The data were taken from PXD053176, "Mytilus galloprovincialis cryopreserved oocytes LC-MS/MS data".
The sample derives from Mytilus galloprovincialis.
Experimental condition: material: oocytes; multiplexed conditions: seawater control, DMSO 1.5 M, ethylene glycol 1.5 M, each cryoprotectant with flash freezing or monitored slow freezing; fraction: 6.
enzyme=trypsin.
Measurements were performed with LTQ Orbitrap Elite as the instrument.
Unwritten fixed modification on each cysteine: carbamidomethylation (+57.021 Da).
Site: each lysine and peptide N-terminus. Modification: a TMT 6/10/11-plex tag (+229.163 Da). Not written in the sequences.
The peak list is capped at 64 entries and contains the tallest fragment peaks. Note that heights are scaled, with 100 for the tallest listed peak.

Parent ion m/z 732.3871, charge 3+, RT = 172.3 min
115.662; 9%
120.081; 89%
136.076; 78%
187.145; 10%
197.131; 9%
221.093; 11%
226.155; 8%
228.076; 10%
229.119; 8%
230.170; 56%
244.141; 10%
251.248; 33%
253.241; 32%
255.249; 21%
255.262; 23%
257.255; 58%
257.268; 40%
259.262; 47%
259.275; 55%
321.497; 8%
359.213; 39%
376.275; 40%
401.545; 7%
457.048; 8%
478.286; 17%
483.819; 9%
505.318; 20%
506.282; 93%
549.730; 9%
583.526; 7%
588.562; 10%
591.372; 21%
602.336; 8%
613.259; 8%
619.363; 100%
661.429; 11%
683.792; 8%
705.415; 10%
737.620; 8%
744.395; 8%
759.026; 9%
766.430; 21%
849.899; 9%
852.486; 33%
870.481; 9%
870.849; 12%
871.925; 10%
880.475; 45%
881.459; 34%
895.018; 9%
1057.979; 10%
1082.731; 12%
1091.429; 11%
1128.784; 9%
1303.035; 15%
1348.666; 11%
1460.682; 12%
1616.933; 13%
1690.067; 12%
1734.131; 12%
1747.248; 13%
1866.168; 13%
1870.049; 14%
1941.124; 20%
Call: EFINFYGTIDFNEK [very high]
Modifications: only the fixed ones
Molecular formula: C98[13C]8H153N19[15N]2O29
Calculated mass: 2194.1352 Da
Precursor error: +1.9 ppm
Explained intensity: 50%
Bond coverage: 8 of 13
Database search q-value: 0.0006
Protein match: Vitellogenin domain-containing protein (MGAL_10B068583, A0A8B6DJL7)
Position in protein: 1051-1064
Taxon: Mytilus galloprovincialis
Precursor neutral mass: 2194.139 Da
Order taken from the database: N4-F5, Y6-I9, F11-N12
Fragment matches:
115.662; 9% ?
120.081; 89% immonium F
136.076; 78% immonium Y
187.145; 10% ?
197.131; 9% ?
221.093; 11% int YG
226.155; 8% ?
228.076; 10% ?
229.119; 8% int ID
230.170; 56% whole tag
244.141; 10% ?
251.248; 33% ?
253.241; 32% ?
255.249; 21% ?
255.262; 23% ?
257.255; 58% ?
257.268; 40% ?
259.262; 47% ?
259.275; 55% ?
321.497; 8% ?
359.213; 39% b1
376.275; 40% y1
401.545; 7% ?
457.048; 8% ?
478.286; 17% a2
483.819; 9% ?
505.318; 20% y2
506.282; 93% b2
549.730; 9% ?
583.526; 7% ?
588.562; 10% ?
591.372; 21% a3
602.336; 8% y3-NH3
613.259; 8% ?
619.363; 100% b3
661.429; 11% ?
683.792; 8% ?
705.415; 10% ?
737.620; 8% ?
744.395; 8% ?
759.026; 9% ?
766.430; 21% y4
849.899; 9% ?
852.486; 33% a5
870.481; 9% ?
870.849; 12% ?
871.925; 10% ?
880.475; 45% b5
881.459; 34% y5
895.018; 9% ?
1057.979; 10% ?
1082.731; 12% ?
1091.429; 11% ?
1128.784; 9% ?
1303.035; 15% ?
1348.666; 11% ?
1460.682; 12% ?
1616.933; 13% ?
1690.067; 12% ?
1734.131; 12% ?
1747.248; 13% ?
1866.168; 13% ?
1870.049; 14% ?
1941.124; 20% ?